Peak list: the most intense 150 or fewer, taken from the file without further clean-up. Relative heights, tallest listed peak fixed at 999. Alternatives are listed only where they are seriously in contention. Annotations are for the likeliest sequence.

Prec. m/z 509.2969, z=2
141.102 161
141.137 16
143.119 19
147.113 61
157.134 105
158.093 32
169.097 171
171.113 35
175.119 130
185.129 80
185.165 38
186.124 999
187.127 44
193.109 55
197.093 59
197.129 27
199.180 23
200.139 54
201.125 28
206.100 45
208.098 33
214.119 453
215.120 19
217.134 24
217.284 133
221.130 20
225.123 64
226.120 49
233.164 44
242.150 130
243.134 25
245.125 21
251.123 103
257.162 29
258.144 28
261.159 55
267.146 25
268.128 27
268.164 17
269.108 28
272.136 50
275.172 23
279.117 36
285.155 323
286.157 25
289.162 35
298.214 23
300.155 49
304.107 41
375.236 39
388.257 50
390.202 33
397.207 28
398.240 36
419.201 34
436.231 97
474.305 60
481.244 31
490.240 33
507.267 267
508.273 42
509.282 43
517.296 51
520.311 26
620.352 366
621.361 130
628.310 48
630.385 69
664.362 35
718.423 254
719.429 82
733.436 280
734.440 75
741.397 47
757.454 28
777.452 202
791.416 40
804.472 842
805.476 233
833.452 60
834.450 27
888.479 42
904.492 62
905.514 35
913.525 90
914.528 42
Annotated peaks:
  143.119 VA-CO internal
  157.134 AL-CO internal
  158.093 y1-NH3
  171.113 VA internal
  175.119 y1
  185.129 AL internal
  186.124 a2
  187.127 a2 isotope
  197.093 b2-NH3
  214.119 b2
  215.120 b2 isotope
  257.162 a3
  267.146 b3-H2O
  268.128 b3-NH3
  272.136 y2-NH3
  285.155 b3
  286.157 b3 isotope
  289.162 y2
  298.214 ALL internal
  398.240 b4
  419.201 y3-NH3
  436.231 y3
  490.240 y4-NH3
  507.267 y4
  508.273 y4 isotope
  620.352 y5
  733.436 y6
  734.440 y6 isotope
  804.472 y7
  805.476 y7 isotope
Interpretation: NVALLAFNR [high]
Modifications: none
Formula: C46H76N14O12
Backbone bonds with an ion: 7 of 8
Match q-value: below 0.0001
Protein match: Prenylcysteine oxidase 1-like (PCYOX1L, Q0P5H1)
Residues: 463-471

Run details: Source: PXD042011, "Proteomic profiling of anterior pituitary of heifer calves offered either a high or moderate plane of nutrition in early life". organism=Bos taurus. Experimental condition: material: anterior pituitary; time: 21 weeks of age. Enzyme: trypsin. The instrument in this experiment was Q Exactive HF; ions were fragmented by HCD.